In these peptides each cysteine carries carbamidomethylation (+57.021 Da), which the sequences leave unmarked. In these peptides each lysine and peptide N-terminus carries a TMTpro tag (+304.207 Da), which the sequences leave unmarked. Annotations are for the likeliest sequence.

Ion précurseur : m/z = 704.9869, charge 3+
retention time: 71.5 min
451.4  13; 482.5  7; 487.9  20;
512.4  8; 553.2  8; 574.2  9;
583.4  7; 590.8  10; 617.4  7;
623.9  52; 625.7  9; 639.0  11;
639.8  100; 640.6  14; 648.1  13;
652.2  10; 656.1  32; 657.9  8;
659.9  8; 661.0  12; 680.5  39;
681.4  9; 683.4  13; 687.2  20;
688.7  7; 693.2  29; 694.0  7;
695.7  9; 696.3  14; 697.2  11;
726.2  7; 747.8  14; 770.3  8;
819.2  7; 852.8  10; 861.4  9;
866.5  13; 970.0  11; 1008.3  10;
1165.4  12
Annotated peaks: b14^2 at 970.0, y8 at 1008.3, b12-18^2 at 852.8, b5-18 at 861.4, y9-98^2 at 512.4, y6 at 726.2, b10-98^2 at 688.7
Leading candidate: AETWSLLS[Phospho]DSTM[Oxidation]DTR
Conf.: 0.60
Close rivals: AETWSLLSDS[Phospho]TM[Oxidation]DTR (0.15); AETWSLLSDSTM[Oxidation]DT[Phospho]R (0.05); another sequence or form (0.20)
These differ only in where the modification sits.

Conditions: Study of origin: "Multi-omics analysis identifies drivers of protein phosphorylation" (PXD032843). The material is from Mus musculus. Enzyme: trypsin. Note that fragmentation was by CID. Low-resolution MS/MS; allow 0.5 m/z on fragment masses.